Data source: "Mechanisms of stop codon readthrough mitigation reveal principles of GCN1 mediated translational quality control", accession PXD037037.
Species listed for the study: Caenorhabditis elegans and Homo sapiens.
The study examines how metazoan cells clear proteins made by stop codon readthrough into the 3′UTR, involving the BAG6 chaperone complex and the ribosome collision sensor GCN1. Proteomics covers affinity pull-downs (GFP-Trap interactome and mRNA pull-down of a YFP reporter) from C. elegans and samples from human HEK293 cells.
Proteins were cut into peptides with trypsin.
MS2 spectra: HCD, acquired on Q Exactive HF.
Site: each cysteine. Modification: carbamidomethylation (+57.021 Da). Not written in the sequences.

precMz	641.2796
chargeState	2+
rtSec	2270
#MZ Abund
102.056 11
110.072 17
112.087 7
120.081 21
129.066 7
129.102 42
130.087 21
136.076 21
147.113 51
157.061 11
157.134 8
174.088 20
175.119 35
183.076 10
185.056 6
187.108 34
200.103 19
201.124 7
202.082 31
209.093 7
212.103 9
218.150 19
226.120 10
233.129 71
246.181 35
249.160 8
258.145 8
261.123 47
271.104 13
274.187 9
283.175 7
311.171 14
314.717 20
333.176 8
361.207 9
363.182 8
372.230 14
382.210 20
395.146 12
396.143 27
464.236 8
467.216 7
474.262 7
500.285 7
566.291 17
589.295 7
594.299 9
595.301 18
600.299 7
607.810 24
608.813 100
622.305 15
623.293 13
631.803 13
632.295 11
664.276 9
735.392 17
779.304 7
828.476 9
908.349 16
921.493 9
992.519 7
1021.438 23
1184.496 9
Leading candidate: PYIEDSDEDAK (prob. 99%)
Formula: C54H80N12O24
Precursor mass error: +3.0 ppm
Intensity explained: 32%
Bonds covered: 8 of 10
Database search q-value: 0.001
Species: Caenorhabditis elegans
Precursor neutral mass: 1280.545 Da
Stretches of unproven order: S6-E8
Explained peaks: {"y1": 147.113, "y2": 218.150, "y3": 333.176, "y6": 664.276, "y7": 779.304, "y8": 908.349, "y9": 1021.438, "y10": 1184.496, "b2": 261.123, "y1-18": 129.102, "y1-17": 130.087, "y2-17": 201.124, "a2": 233.129, "Imm-E": 102.056, "Imm-Y": 136.076}